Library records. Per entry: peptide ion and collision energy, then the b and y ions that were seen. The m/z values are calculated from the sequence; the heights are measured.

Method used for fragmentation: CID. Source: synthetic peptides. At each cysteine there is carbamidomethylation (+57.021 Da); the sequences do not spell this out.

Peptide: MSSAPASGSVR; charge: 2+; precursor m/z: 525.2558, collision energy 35
[219.080:7] b(2)
[288.659:7] y(6)++
[306.112:3] b(3)
[337.185:13] y(7)++
[361.219:1] y(3)
[372.704:2] y(8)++
[377.149:18] b(4)
[416.220:2] y(9)++
[418.241:4] y(4)
[459.736:2] y(10)++
[505.273:4] y(5)
[545.239:1] b(6)
[576.310:3] y(6)
[632.271:1] b(7)
[673.363:100] y(7)
[744.400:6] y(8)
[831.432:22] y(9)
[918.464:7] y(10)

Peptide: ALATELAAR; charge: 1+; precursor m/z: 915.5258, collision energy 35
[317.193:5] y(3)
[357.213:2] b(4)
[430.277:100] y(4)
[486.256:21] b(5)
[559.320:8] y(5)
[599.340:20] b(6)
[660.367:12] y(6)
[670.377:25] b(7)
[731.405:23] y(7)
[741.414:21] b(8)
[844.489:17] y(8)

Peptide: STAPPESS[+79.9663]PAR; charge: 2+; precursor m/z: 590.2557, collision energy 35
[343.209:1] y(3)
[412.171:2] y(7)++
[460.697:100] y(8)++
[496.216:21] y(9)++
[823.335:3] y(7)
[920.387:9] y(8)
[991.424:1] y(9)

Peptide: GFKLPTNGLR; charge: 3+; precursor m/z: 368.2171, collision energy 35
[205.097:22] b(2)
[230.137:3] y(4)++
[272.168:2] b(5)++
[288.203:2] y(2)
[322.692:12] b(6)++
[329.188:3] y(6)++
[333.192:1] b(3)
[345.224:10] y(3)
[379.713:2] b(7)++
[385.730:5] y(7)++
[446.276:3] b(4)
[449.777:100] y(8)++
[459.267:16] y(4)
[644.377:2] b(6)

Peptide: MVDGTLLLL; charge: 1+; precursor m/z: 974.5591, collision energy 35
[358.270:3] y(3)
[471.354:24] y(4)
[504.212:5] b(5)
[572.402:7] y(5)
[617.296:11] b(6)
[629.423:4] y(6)
[730.380:59] b(7)
[744.450:51] y(7)
[843.519:100] y(8)

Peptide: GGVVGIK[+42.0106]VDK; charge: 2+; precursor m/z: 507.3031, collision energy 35
[147.113:2] y(1)
[214.119:24] b(3)
[262.140:15] y(2)
[313.187:31] b(4)
[327.203:1] b(7)++
[361.208:15] y(3)
[370.208:13] b(5)
[376.737:1] b(8)++
[400.747:23] y(7)++
[434.250:3] b(9)++
[450.282:11] y(8)++
[478.792:10] y(9)++
[483.293:27] b(6)
[531.314:36] y(4)
[644.398:18] y(5)
[653.398:14] b(7)
[701.419:100] y(6)
[752.466:24] b(8)
[800.488:37] y(7)
[867.493:21] b(9)
[899.556:1] y(8)

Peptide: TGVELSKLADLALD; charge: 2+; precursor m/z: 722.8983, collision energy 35
[247.129:11] y(2)
[318.166:8] y(3)
[387.187:4] b(4)
[414.745:4] b(8)++
[431.250:7] y(4)
[473.266:1] y(9)++
[500.271:10] b(5)
[507.777:4] b(10)++
[529.808:2] y(10)++
[546.277:17] y(5)
[564.319:24] b(11)++
[587.304:17] b(6)
[594.330:3] y(11)++
[599.838:81] b(12)++
[617.314:10] y(6)
[643.864:6] y(12)++
[656.380:100] b(13)++
[672.374:10] y(13)++
[715.398:4] b(7)
[730.398:2] y(7)
[828.483:11] b(8)
[858.493:8] y(8)
[899.520:47] b(9)
[945.525:14] y(9)
[1014.547:19] b(10)
[1058.609:5] y(10)
[1127.631:40] b(11)
[1187.652:5] y(11)
[1198.668:51] b(12)

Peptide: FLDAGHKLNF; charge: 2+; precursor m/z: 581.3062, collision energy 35
[166.086:3] y(1)
[261.160:21] b(2)
[280.129:11] y(2)
[329.687:2] y(5)++
[358.198:4] y(6)++
[376.187:32] b(3)
[385.203:2] b(7)++
[393.213:10] y(3)
[441.745:7] b(8)++
[447.224:6] b(4)
[451.230:56] y(8)++
[498.767:100] b(9)++
[504.245:5] b(5)
[507.772:61] y(9)++
[521.308:20] y(4)
[641.304:15] b(6)
[658.367:15] y(5)
[715.389:33] y(6)
[769.399:17] b(7)
[786.426:28] y(7)
[882.483:24] b(8)
[901.453:49] y(8)
[996.526:6] b(9)
[1014.537:2] y(9)

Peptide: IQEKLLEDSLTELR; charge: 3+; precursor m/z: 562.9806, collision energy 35
[175.119:2] y(1)
[242.150:15] b(2)
[259.650:2] y(4)++
[288.203:20] y(2)
[316.192:3] y(5)++
[359.708:2] y(6)++
[363.231:3] b(6)++
[371.193:6] b(3)
[417.246:24] y(3)
[427.753:6] b(7)++
[481.743:2] y(8)++
[485.266:15] b(8)++
[499.287:2] b(4)
[518.293:100] y(4)
[528.782:17] b(9)++
[538.285:2] y(9)++
[585.324:14] b(10)++
[594.827:1] y(10)++
[612.372:5] b(5)
[631.377:21] y(5)
[635.848:12] b(11)++
[658.875:6] y(11)++
[700.369:9] b(12)++
[718.409:12] y(6)
[723.396:86] y(12)++
[725.456:12] b(6)
[756.911:1] b(13)++
[787.425:19] y(13)++
[833.436:12] y(7)
[854.498:8] b(7)
[962.479:3] y(8)
[969.525:4] b(8)
[1056.557:10] b(9)
[1169.641:1] b(10)

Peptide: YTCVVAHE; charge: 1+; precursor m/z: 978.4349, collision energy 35
[285.119:3] y(2)
[356.156:14] y(3)
[425.149:3] b(3)
[455.225:7] y(4)
[524.217:2] b(4)
[554.293:4] y(5)
[623.286:4] b(5)
[694.323:11] b(6)
[714.324:13] y(6)
[815.372:3] y(7)
[831.382:100] b(7)

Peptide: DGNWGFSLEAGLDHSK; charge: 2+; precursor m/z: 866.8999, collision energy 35
[287.099:5] b(3)
[371.204:14] y(3)
[428.712:6] y(8)++
[473.178:6] b(4)
[485.254:3] y(9)++
[486.231:17] y(4)
[530.199:6] b(5)
[599.315:9] y(5)
[602.304:3] y(11)++
[630.815:10] y(12)++
[656.336:47] y(6)
[677.268:9] b(6)
[723.854:49] y(13)++
[727.373:62] y(7)
[764.300:6] b(7)
[780.876:16] y(14)++
[793.847:3] b(15)++
[809.386:100] y(15)++
[856.416:40] y(8)
[877.384:3] b(8)
[969.500:31] y(9)
[1006.427:9] b(9)
[1056.532:94] y(10)
[1077.464:6] b(10)
[1134.485:4] b(11)
[1203.600:35] y(11)
[1247.569:6] b(12)
[1260.622:86] y(12)
[1362.596:5] b(13)
[1446.701:6] y(13)
[1499.655:10] b(14)
[1586.687:4] b(15)

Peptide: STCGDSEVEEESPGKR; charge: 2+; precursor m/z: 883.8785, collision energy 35
[303.214:2] y(2)
[349.118:2] b(3)
[360.235:4] y(3)
[406.139:2] b(4)
[457.288:61] y(4)
[515.762:2] y(9)++
[521.166:17] b(5)
[544.320:73] y(5)
[580.283:2] y(10)++
[608.198:4] b(6)
[623.799:22] y(11)++
[673.363:41] y(6)
[681.313:5] y(12)++
[709.823:10] y(13)++
[737.241:11] b(7)
[789.839:93] y(14)++
[796.823:1] b(15)++
[802.405:75] y(7)
[836.309:12] b(8)
[840.362:20] y(15)++
[931.448:100] y(8)
[965.352:11] b(9)
[1030.516:78] y(9)
[1094.394:9] b(10)
[1159.559:27] y(10)
[1223.437:12] b(11)
[1246.591:81] y(11)
[1310.469:14] b(12)
[1361.618:7] y(12)
[1407.522:2] b(13)
[1418.639:25] y(13)
[1578.670:5] y(14)
[1592.638:7] b(15)